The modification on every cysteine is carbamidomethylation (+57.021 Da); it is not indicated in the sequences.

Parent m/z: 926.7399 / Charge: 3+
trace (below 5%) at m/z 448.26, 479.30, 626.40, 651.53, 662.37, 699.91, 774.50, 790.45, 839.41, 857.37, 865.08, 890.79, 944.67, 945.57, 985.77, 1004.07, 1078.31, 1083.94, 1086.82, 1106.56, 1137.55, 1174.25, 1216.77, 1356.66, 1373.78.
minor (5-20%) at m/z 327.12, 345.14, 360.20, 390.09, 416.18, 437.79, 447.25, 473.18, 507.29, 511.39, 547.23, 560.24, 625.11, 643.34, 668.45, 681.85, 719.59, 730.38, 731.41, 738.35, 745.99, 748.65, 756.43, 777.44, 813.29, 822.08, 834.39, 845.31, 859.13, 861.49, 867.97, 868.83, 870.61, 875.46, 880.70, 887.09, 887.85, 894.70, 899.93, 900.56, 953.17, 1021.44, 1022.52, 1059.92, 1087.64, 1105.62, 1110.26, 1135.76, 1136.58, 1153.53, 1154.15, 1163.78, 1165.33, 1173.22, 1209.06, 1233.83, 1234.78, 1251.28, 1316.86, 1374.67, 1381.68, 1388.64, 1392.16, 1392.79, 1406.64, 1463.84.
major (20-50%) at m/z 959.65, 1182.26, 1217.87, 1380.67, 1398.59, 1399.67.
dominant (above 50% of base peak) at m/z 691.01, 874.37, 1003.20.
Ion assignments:
327.12 b3-H2O
345.14 b3
416.18 b4
473.18 b5
511.39 y9(2+)
547.23 y5
560.24 b6
662.37 y6
691.01 y12(2+) or b14-H2O(2+)
699.91 b14(2+)
756.43 b8-H2O
774.50 b8
777.44 y7
790.45 y14(2+)
822.08 b16(2+)
857.37 y8-NH3
859.13 y15(2+)
861.49 b9
870.61 b17-H2O(2+)
874.37 y8
875.46 y8 iso1
953.17 b18(2+)
959.65 y17(2+)
1003.20 y18(2+)
1021.44 y9
1022.52 y9 iso1
1059.92 y19(2+)
1110.26 y20(2+)
1136.58 y10
1137.55 y10 iso1
1153.53 y21(2+)
1173.22 y22-H2O(2+)
1182.26 y22(2+)
1217.87 y23(2+)
1316.86 b25(2+)
1380.67 y12
1381.68 y12 iso1
1398.59 b14
1399.67 b14 iso1
Putative peptide: [Formyl]-MGQAGSTISNSHAQPFDFPDDSQNAK - strong, 85%
Chemical formula: C116H172N34O44S
Calculated monoisotopic mass: 2777.1987 Da
Backbone bonds with an ion: 17 of 25
Protein match: Gap junction alpha-1 protein (Gja1, P23242)
Observed mass: 2777.198 Da

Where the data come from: Species listed for the study: Mus musculus and Rattus norvegicus. Digestion was done with trypsin. Dissociation method: CID. MS2 resolution: low (0.5 m/z tolerance).